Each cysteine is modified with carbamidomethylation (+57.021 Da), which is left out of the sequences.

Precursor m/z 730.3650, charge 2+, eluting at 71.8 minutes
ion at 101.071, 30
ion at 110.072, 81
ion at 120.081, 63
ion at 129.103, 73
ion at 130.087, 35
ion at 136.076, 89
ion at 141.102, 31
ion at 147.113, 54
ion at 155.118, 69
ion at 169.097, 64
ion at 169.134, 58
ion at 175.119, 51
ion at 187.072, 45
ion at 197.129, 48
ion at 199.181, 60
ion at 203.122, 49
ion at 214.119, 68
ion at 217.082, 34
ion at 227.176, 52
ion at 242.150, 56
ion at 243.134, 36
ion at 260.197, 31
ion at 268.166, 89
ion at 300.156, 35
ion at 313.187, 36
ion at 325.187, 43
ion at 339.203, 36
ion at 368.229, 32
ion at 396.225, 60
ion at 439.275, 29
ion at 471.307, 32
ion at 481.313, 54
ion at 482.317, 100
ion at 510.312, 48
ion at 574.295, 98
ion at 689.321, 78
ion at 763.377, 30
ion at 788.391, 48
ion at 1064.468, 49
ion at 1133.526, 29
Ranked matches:
* GGVIMDVVN(+0.98)AEQAR (good, 90%)
Mods: deamidation on N9
Monoisotopic mass: 1458.7137 Da
Error: +1.2 ppm
Cleavages seen: 6 of 13
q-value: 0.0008
Taxon: Staphylococcus aureus
Neutral mass: 1458.715 Da
Order not shown by the fragments: G1-V3, M5-V7, A10-A13
Identified fragments: 574.295 (y5+), 689.321 (y6+), 214.119 (b3+), 175.119 (y1+), 788.391 (y7+), 101.071 (Imm-Q), 1133.526 (y10+)

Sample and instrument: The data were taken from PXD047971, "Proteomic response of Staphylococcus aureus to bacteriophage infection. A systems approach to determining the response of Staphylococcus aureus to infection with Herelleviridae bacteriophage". The origin of the sample is Staphylococcus aureus. The sample: strain: SA191REV (sequence type 239); material: cells; medium: LB. Protein cleavage by trypsin. What were the spectra measured on? Q Exactive HF.